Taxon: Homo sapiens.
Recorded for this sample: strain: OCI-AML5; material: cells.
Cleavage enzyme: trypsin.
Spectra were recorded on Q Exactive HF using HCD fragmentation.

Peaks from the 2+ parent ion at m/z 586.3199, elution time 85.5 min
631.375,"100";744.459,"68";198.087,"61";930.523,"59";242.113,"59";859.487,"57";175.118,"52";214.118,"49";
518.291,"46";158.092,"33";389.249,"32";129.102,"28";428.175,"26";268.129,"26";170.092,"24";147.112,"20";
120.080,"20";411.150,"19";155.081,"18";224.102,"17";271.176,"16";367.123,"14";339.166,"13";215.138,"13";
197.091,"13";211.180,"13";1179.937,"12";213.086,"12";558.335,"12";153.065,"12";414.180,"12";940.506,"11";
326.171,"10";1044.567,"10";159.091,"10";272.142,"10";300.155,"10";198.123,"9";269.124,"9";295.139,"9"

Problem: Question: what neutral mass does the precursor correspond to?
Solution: 1170.625 Da, calculated as (m/z − 1.00728) × 2.

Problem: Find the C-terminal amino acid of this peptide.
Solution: Arginine (R)

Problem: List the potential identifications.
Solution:
  (+26)-TNADIIETLR (prob. 85%)
  none of these (prob. 15%)

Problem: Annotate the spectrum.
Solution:
mz,ion
158.092,y1-NH3
175.118,y1
214.118,a2
215.138,int TL
224.102,b2-H2O
242.113,b2
271.176,y2-NH3
295.139,b3-H2O
300.155,int ADI
389.249,y3
411.150,b4-NH3
428.175,b4
518.291,y4
631.375,y5
744.459,y6
859.487,y7
930.523,y8
1044.567,y9

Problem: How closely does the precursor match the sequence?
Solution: Expected m/z 586.3195; deviation +0.7 ppm.

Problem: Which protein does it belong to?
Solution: Myocyte-specific enhancer factor 2D (MEF2D, Q14814), residues 80 to 89.